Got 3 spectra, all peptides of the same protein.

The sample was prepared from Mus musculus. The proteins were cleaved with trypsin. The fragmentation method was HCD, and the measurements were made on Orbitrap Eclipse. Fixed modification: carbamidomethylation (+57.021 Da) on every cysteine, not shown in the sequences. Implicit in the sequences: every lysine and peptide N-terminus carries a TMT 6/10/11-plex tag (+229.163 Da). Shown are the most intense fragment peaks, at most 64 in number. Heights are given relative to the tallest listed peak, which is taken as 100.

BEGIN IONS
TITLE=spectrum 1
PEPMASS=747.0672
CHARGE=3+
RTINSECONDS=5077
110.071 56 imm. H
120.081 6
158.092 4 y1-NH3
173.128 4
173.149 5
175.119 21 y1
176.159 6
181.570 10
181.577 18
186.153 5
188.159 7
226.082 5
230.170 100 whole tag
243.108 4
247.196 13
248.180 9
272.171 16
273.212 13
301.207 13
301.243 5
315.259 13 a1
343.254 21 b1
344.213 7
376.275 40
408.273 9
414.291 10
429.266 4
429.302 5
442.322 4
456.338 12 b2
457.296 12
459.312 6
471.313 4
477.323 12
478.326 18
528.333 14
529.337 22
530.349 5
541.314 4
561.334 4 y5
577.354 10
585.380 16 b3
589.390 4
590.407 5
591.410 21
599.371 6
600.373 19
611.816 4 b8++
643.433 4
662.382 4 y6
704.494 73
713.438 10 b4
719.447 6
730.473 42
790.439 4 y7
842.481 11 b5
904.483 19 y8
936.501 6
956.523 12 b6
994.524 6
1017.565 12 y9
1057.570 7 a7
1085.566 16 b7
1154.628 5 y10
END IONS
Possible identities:
- ILEQENEHLNQTVSSLR	99%

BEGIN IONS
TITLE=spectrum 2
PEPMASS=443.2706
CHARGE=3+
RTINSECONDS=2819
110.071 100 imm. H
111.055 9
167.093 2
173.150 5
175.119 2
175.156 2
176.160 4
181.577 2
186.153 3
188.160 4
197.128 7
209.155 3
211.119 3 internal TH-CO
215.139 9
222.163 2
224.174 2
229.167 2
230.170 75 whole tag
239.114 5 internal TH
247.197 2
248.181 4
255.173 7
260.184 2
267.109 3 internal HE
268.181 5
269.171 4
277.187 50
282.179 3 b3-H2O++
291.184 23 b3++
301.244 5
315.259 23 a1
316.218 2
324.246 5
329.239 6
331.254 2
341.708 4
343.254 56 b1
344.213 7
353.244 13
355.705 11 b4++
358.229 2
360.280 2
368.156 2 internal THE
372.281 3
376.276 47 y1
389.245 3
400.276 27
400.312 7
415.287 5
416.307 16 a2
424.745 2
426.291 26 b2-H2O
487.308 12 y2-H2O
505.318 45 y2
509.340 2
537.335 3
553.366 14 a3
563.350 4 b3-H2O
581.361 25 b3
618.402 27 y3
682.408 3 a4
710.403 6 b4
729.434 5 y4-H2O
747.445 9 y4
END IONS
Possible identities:
- LTHELEK	95%

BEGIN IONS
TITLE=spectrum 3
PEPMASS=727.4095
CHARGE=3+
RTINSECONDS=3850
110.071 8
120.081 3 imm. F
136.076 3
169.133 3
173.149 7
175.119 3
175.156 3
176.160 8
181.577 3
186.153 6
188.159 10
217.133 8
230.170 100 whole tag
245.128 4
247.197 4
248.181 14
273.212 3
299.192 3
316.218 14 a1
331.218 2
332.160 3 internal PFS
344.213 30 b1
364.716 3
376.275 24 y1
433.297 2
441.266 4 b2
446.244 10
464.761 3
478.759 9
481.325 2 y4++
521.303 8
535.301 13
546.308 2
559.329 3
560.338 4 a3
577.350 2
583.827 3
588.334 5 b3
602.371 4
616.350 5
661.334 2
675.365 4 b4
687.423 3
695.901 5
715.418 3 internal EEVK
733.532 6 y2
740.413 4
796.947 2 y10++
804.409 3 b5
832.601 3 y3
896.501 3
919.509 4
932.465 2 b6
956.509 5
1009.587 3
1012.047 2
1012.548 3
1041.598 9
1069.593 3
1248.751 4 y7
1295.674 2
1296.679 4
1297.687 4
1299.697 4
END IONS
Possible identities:
- NPFSEQGTEEVKK	99%

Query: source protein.
Girdin (Ccdc88a, Q5SNZ0).